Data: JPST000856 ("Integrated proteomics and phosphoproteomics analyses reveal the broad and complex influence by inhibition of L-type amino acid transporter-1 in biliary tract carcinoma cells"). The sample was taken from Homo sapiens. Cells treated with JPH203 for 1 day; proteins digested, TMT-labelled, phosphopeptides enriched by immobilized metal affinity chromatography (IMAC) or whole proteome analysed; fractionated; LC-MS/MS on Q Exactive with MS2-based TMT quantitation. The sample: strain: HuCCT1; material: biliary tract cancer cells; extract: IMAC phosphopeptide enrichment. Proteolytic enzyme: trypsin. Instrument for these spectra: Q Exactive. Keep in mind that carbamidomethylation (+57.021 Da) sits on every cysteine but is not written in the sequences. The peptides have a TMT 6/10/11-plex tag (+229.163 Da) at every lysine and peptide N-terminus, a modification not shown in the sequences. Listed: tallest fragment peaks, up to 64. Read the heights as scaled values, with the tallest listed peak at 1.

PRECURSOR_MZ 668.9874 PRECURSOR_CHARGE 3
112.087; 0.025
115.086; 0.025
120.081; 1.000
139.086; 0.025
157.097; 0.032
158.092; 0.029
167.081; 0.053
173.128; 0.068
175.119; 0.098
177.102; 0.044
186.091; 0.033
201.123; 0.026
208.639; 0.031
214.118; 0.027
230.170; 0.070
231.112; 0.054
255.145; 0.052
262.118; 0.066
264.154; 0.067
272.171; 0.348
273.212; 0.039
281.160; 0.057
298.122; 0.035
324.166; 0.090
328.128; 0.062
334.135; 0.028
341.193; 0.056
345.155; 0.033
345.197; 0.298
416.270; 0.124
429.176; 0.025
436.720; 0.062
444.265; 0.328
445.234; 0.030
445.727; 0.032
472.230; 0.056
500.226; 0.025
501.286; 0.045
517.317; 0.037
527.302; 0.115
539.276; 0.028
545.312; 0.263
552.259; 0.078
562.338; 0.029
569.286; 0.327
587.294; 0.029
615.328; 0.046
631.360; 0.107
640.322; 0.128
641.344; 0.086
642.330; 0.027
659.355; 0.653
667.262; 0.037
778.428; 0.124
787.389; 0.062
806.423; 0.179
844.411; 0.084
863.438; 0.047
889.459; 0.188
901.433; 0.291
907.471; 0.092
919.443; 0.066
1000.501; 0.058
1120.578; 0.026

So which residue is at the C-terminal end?
Arginine, symbol R.

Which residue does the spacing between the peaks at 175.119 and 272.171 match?
Peak-to-peak difference 97.052; matches proline (P), residue mass 97.053.

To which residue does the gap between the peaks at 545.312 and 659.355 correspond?
gap=114.043; residue=asparagine (N); residue mass=114.043

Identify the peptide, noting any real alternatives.
DVTNFTVGGFAPMS[+79.9663]PR (confident, 99%)

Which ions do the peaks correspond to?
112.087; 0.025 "R-17 immonium"
115.086; 0.025 "?"
120.081; 1.000 "F immonium"
139.086; 0.025 "?"
157.097; 0.032 "internal-VG"
158.092; 0.029 "y1-17"
167.081; 0.053 "?"
173.128; 0.068 "internal-VT-28"
175.119; 0.098 "y1"
177.102; 0.044 "?"
186.091; 0.033 "?"
201.123; 0.026 "internal-VT"
208.639; 0.031 "?"
214.118; 0.027 "internal-VGG"
230.170; 0.070 "tag ion"
231.112; 0.054 "?"
255.145; 0.052 "y2-17"
262.118; 0.066 "internal-NF"
264.154; 0.067 "?"
272.171; 0.348 "y2"
273.212; 0.039 "?"
281.160; 0.057 "?"
298.122; 0.035 "?"
324.166; 0.090 "?"
328.128; 0.062 "?"
334.135; 0.028 "y5^2"
341.193; 0.056 "y3-98"
345.155; 0.033 "?"
345.197; 0.298 "b1"
416.270; 0.124 "a2"
429.176; 0.025 "?"
436.720; 0.062 "?"
444.265; 0.328 "b2"
445.234; 0.030 "?"
445.727; 0.032 "?"
472.230; 0.056 "y4-98"
500.226; 0.025 "?"
501.286; 0.045 "?"
517.317; 0.037 "a3"
527.302; 0.115 "b3-18"
539.276; 0.028 "?"
545.312; 0.263 "b3"
552.259; 0.078 "?"
562.338; 0.029 "?"
569.286; 0.327 "y5-98"
587.294; 0.029 "?"
615.328; 0.046 "?"
631.360; 0.107 "a4"
640.322; 0.128 "y6-98"
641.344; 0.086 "b4-18"
642.330; 0.027 "b4-17"
659.355; 0.653 "b4"
667.262; 0.037 "y5"
778.428; 0.124 "a5"
787.389; 0.062 "y7-98"
806.423; 0.179 "b5"
844.411; 0.084 "y8-98"
863.438; 0.047 "?"
889.459; 0.188 "b6-18"
901.433; 0.291 "y9-98"
907.471; 0.092 "b6"
919.443; 0.066 "?"
1000.501; 0.058 "y10-98"
1120.578; 0.026 "b9"

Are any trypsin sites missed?
No site was missed.

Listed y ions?
y1, y2 and y5.

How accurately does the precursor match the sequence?
Theoretical m/z = 668.9866, thus error = +1.2 ppm.

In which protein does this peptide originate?
Transcription elongation factor SPT5 (SUPT5H, O00267), residues 653 to 668.